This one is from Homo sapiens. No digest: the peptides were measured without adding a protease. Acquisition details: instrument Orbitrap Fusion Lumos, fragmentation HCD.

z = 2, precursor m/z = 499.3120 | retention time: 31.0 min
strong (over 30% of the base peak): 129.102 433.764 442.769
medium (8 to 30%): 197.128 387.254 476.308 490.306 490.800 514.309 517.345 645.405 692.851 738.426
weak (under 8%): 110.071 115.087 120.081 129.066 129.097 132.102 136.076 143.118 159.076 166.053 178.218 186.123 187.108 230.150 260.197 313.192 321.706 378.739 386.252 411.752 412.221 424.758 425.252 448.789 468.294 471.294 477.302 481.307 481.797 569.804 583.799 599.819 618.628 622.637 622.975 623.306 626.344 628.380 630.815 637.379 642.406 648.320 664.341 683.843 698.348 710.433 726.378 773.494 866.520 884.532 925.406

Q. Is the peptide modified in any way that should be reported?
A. Yes. Modification list: cyclisation to pyroglutamate on the N-terminus.

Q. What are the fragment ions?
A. 132.102 is y1, 260.197 is y2, 517.345 is y4, 645.405 is y5, 773.494 is y6, 387.254 is y6 2+, 637.379 is b5, 738.426 is b6, 866.520 is b7, 433.764 is b7 2+, 628.380 is y5-NH3, 378.739 is y6-NH3 2+, 424.758 is b7-H2O 2+, 425.252 is b7-NH3 2+, 197.128 is a2, 710.433 is a6, 490.306 is precursor-H2O 2+, 490.800 is precursor-NH3 2+, 230.150 is internal-TK, 386.252 is internal-RTK, 514.309 is internal-KQRT

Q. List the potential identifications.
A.
1) [Gln->pyro-Glu]-QIKQRTKL	99%